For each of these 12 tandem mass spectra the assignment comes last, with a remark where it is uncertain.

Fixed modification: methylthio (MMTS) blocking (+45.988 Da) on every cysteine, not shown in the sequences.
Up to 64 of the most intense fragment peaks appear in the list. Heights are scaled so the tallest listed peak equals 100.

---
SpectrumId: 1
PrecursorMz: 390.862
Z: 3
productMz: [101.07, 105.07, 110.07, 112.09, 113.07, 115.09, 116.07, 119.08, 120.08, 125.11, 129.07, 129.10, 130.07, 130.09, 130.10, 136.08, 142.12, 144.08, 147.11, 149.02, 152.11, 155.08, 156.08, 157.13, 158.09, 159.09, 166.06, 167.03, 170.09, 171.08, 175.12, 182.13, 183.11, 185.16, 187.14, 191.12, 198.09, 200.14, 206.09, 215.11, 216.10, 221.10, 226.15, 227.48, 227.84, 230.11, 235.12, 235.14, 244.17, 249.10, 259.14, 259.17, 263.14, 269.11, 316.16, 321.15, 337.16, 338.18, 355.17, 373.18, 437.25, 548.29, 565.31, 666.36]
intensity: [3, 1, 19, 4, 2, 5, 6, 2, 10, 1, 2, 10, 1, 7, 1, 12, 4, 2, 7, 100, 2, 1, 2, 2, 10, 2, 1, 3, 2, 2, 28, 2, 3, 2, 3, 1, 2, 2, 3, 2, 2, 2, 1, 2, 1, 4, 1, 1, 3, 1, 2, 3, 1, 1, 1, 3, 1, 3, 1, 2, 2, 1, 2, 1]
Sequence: not identified

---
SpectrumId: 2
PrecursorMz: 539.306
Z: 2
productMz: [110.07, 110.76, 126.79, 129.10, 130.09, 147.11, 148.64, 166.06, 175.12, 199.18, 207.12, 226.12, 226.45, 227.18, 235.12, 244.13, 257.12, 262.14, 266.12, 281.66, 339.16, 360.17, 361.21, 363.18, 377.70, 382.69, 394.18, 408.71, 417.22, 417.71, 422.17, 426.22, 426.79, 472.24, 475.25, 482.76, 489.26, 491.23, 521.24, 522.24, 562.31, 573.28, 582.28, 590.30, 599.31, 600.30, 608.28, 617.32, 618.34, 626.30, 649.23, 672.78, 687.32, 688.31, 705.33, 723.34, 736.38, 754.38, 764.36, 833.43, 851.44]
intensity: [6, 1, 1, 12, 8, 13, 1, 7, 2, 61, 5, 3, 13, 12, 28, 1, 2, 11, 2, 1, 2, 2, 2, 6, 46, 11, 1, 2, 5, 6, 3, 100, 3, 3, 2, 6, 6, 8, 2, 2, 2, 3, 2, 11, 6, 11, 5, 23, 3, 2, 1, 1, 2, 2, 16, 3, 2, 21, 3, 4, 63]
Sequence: ILPHQQVDK [high]
PTMs: none | Molecular formula: C48H80N14O14 | Monoisotopic mass: 1076.5978 Da | Matched intensity: 85% | Order taken from the database: none
Peak assignments: 110.07 [imm. H], 129.10 [y1-H2O], 130.09 [y1-NH3], 147.11 [y1], 199.18 [a2], 207.12 [internal-PH-CO], 227.18 [b2], 235.12 [internal-PH], 244.13 [y2-H2O], 257.12 [internal-QQ], 262.14 [y2], 266.12 [internal-HQ], 361.21 [y3], 363.18 [internal-PHQ], 377.70 [y6^2+], 394.18 [internal-HQQ], 417.22 [y7-H2O^2+], 417.71 [y7-NH3^2+], 426.22 [y7^2+], 472.24 [y4-NH3], 482.76 [y8^2+], 489.26 [y4], 491.23 [internal-PHQQ], 590.30 [internal-PHQQV], 599.31 [y5-H2O], 600.30 [y5-NH3], 617.32 [y5], 705.33 [internal-PHQQVD], 754.38 [y6], 833.43 [y7-H2O], 851.44 [y7]

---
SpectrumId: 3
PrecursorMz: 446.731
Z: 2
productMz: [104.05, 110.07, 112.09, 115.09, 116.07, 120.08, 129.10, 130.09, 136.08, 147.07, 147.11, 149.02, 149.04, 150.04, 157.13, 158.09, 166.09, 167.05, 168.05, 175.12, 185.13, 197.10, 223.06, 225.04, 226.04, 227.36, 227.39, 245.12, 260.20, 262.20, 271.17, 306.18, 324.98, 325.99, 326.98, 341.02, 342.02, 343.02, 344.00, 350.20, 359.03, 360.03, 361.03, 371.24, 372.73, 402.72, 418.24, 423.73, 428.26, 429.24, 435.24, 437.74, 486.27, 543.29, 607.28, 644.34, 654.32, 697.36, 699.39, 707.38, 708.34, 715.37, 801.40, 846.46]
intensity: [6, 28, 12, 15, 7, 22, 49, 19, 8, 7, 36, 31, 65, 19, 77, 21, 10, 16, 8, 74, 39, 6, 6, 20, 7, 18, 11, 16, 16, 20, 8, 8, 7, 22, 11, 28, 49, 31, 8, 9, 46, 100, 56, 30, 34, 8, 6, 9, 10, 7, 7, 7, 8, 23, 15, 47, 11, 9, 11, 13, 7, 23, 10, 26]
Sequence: LATGDM[Oxidation]LR [high]
PTMs: oxidation on M6 | Molecular formula: C36H65N11O13S | Monoisotopic mass: 891.4484 Da | Matched intensity: 29% | Protein match: Adenylate kinase 2, mitochondrial (AK2, P54819) | Order taken from the database: L1-A2, G4-D5, M6-L7
Peak assignments: 104.05 [imm. M], 112.09 [imm. R-NH3], 157.13 [a2], 158.09 [y1-NH3], 175.12 [y1], 185.13 [b2], 271.17 [y2-NH3], 371.24 [y3-CH4SO], 435.24 [y3], 486.27 [y4-CH4SO], 543.29 [y5-CH4SO], 607.28 [y5], 644.34 [y6-CH4SO], 708.34 [y6], 715.37 [y7-CH4SO]

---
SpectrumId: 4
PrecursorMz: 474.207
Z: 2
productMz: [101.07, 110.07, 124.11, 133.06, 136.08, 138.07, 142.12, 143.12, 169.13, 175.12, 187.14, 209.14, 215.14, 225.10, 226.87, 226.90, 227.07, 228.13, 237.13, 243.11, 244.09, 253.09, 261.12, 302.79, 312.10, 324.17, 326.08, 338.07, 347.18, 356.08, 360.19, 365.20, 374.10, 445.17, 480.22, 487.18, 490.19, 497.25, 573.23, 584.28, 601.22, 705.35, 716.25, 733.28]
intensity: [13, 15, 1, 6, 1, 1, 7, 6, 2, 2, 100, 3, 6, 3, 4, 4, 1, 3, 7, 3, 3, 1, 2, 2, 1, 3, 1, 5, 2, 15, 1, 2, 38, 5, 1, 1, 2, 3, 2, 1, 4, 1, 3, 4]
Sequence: TICSHVQN [fairly high]
PTMs: only the fixed ones | Molecular formula: C37H62N12O13S2 | Monoisotopic mass: 946.4001 Da | Matched intensity: 81% | Protein match: Large ribosomal subunit protein uL6 (RPL9, P32969) | Order taken from the database: T1-I2
Peak assignments: 101.07 [imm. Q], 110.07 [imm. H], 133.06 [y1], 187.14 [a2], 209.14 [internal-HV-CO], 215.14 [b2], 225.10 [internal-SH], 228.13 [internal-VQ], 237.13 [internal-HV], 243.11 [y2-H2O], 244.09 [y2-NH3], 261.12 [y2], 324.17 [internal-SHV], 356.08 [internal-CSH-H2O], 360.19 [y3], 365.20 [internal-HVQ], 374.10 [internal-CSH], 480.22 [y4-NH3], 487.18 [internal-ICSH], 497.25 [y4], 584.28 [y5], 716.25 [y6-NH3], 733.28 [y6]

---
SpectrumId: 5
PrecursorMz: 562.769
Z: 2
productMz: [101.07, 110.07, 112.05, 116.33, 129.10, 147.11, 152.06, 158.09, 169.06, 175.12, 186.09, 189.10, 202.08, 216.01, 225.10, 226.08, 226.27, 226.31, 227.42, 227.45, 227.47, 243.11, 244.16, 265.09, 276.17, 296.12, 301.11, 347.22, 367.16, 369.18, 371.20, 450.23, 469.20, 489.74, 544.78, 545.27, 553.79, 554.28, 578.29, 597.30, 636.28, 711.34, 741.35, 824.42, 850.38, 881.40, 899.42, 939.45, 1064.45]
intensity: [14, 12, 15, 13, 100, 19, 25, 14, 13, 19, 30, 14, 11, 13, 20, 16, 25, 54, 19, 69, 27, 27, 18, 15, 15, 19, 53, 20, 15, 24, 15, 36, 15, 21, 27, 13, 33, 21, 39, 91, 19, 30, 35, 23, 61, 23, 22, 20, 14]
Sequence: ANDLNPESHK [high]
PTMs: none | Molecular formula: C46H73N15O18 | Monoisotopic mass: 1123.5258 Da | Matched intensity: 32% | Protein match: tRNA (guanine(37)-N(1))-methyltransferase (TRMT5, Q32P41) | Order taken from the database: A1-N2, P6-E7, S8-H9
Peak assignments: 110.07 [imm. H], 129.10 [y1-H2O], 147.11 [y1], 158.09 [a2], 169.06 [b2-NH3], 186.09 [b2], 301.11 [b3], 371.20 [y3], 597.30 [y5], 711.34 [y6], 824.42 [y7], 939.45 [y8]

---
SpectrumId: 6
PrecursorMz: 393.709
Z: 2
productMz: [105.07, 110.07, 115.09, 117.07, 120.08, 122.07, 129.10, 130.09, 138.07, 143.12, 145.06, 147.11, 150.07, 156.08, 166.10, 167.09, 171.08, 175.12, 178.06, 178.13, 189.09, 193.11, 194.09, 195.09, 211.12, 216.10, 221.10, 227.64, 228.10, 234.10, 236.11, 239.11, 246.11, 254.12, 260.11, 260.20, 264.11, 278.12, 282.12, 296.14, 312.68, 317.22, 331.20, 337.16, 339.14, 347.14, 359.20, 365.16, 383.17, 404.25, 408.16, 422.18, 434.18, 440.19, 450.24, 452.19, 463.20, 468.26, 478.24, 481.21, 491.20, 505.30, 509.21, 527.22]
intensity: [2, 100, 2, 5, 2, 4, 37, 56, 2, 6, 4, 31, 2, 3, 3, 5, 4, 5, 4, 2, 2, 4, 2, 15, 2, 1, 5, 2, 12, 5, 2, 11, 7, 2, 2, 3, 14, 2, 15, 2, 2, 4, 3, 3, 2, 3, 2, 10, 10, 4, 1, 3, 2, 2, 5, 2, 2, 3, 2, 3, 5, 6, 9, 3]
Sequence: SGHTSGIK [high]
PTMs: none | Molecular formula: C32H55N11O12 | Monoisotopic mass: 785.4032 Da | Matched intensity: 77% | Protein match: Serine-threonine kinase receptor-associated protein (STRAP, Q9Y3F4) | Order taken from the database: S1-G2
Peak assignments: 110.07 [imm. H], 117.07 [a2], 129.10 [y1-H2O], 130.09 [y1-NH3], 145.06 [b2], 147.11 [y1], 167.09 [internal-GH-CO], 171.08 [internal-TS-H2O], 189.09 [internal-TS], 195.09 [internal-GH], 211.12 [internal-HT-CO], 221.10 [internal-HT-H2O], 228.10 [internal-TSG-H2O], 239.11 [internal-HT], 246.11 [internal-TSG], 254.12 [a3], 260.20 [y2], 278.12 [internal-GHT-H2O], 282.12 [b3], 296.14 [internal-GHT], 312.68 [y6-H2O^2+], 317.22 [y3], 365.16 [b4-H2O], 383.17 [b4], 404.25 [y4], 452.19 [b5-H2O], 505.30 [y5], 509.21 [b6-H2O], 527.22 [b6]

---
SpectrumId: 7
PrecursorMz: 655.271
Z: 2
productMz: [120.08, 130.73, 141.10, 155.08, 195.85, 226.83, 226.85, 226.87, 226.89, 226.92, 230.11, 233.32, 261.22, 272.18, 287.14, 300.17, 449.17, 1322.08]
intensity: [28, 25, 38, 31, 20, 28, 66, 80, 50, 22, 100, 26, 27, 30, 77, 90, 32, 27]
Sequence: IWCFGPDGTGPN [fairly high]
PTMs: only the fixed ones | Molecular formula: C58H80N14O17S2 | Monoisotopic mass: 1308.5267 Da | Matched intensity: 49% | Protein match: Elongation factor 2 (EEF2, P13639) | Order taken from the database: I1-W2, F4-T9, P11-N12
Peak assignments: 120.08 [imm. F], 155.08 [internal-GP], 230.11 [y2], 272.18 [a2], 287.14 [y3], 300.17 [b2], 449.17 [b3]

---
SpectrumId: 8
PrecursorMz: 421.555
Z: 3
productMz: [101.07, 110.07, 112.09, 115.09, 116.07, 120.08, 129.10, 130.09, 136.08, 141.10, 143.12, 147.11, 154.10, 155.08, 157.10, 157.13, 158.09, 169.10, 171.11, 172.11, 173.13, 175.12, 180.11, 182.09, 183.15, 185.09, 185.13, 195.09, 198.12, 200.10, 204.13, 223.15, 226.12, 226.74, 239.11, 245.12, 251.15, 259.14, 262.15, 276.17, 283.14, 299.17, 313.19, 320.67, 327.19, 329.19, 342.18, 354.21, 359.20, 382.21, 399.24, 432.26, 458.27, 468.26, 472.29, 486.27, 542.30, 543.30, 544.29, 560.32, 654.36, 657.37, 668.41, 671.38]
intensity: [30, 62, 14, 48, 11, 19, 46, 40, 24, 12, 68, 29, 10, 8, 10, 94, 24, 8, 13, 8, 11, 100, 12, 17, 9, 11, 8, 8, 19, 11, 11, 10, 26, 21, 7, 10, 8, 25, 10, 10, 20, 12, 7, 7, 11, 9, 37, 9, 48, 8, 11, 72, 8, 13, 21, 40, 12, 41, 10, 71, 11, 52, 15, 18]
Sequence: GAPGVPSGNGAPGPK [low]
Peak assignments: 101.07 [a2], 129.10 [y1-H2O], 130.09 [y1-NH3], 147.11 [y1], 198.12 [a3], 226.12 [b3], 283.14 [b4], 320.67 [y7^2+], 354.21 [a5], 382.21 [b5]

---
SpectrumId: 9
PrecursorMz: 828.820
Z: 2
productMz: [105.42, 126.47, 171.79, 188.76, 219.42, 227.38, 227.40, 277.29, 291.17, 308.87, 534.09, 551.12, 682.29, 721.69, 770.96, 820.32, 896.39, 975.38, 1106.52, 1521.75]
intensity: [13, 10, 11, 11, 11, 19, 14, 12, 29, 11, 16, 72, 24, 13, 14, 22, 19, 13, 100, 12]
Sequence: CGDNDPIDVCEIGSK [fairly high]
PTMs: only the fixed ones | Molecular formula: C64H105N17O26S4 | Monoisotopic mass: 1655.6300 Da | Matched intensity: 63% | Protein match: Inorganic pyrophosphatase (PPA1, Q15181) | Order taken from the database: C1-D5, P6-I7, D8-V9, C10-I12, G13-K15
Peak assignments: 291.17 [y3], 534.09 [b5-NH3], 551.12 [b5], 682.29 [y6], 820.32 [precursor-NH3^2+], 896.39 [y8], 1106.52 [y10]

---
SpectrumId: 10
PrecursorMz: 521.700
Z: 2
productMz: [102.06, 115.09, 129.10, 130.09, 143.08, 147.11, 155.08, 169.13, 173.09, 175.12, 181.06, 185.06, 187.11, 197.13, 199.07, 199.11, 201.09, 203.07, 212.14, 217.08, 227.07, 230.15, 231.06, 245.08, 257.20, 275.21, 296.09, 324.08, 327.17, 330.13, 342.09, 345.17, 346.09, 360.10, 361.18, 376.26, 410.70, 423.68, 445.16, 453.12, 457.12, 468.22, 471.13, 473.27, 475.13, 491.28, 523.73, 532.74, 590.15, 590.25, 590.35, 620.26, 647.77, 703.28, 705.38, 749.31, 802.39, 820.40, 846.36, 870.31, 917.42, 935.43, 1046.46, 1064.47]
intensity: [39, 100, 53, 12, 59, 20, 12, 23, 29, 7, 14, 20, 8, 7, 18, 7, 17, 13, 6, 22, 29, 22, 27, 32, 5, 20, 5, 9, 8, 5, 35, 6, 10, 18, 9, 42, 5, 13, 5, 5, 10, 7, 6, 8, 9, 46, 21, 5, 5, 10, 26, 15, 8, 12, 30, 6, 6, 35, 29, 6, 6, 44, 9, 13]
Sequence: no confident match

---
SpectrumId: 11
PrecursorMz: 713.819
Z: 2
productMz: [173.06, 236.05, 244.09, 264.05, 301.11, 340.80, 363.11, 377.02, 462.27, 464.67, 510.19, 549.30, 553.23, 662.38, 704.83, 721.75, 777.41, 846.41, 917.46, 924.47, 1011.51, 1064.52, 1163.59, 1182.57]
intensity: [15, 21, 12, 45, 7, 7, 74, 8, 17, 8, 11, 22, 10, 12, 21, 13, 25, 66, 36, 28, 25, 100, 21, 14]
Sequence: NCVFAPADVTSEK [fairly high]
PTMs: only the fixed ones | Molecular formula: C60H95N15O21S2 | Monoisotopic mass: 1425.6268 Da | Matched intensity: 64% | Protein match: 3-hydroxyacyl-CoA dehydrogenase type-2 (HSD17B10, Q99714) | Order taken from the database: N1-C2, P6-K13
Peak assignments: 236.05 [a2], 264.05 [b2], 363.11 [b3], 510.19 [b4], 704.83 [precursor-H2O^2+], 846.41 [y8], 917.46 [y9], 1064.52 [y10], 1163.59 [y11]

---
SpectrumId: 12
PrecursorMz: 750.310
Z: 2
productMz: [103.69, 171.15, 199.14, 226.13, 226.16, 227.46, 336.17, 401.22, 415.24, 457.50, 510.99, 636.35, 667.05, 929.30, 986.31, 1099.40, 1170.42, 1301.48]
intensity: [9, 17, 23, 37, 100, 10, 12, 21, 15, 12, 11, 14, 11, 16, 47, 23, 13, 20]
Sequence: VVMALGDYMGASCH [fairly high]
PTMs: only the fixed ones | Molecular formula: C62H98N16O19S4 | Monoisotopic mass: 1498.6077 Da | Matched intensity: 48% | Protein match: Eukaryotic initiation factor 4A-I (EIF4A1, P60842) | Order taken from the database: D7-H14
Peak assignments: 171.15 [a2], 199.14 [b2], 401.22 [b4], 415.24 [internal-VMAL], 929.30 [y8], 986.31 [y9], 1099.40 [y10], 1170.42 [y11], 1301.48 [y12]

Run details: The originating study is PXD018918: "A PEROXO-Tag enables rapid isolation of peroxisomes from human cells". Organism(s): Homo sapiens. The study introduces a peroxisome-targeted 3XHA epitope tag (PEROXO-Tag) and an anti-HA immunoprecipitation workflow for rapid isolation of peroxisomes from HEK293T cells, characterised by proteomics. The proteins had been digested by trypsin. Acquisition was done on Q Exactive HF-X.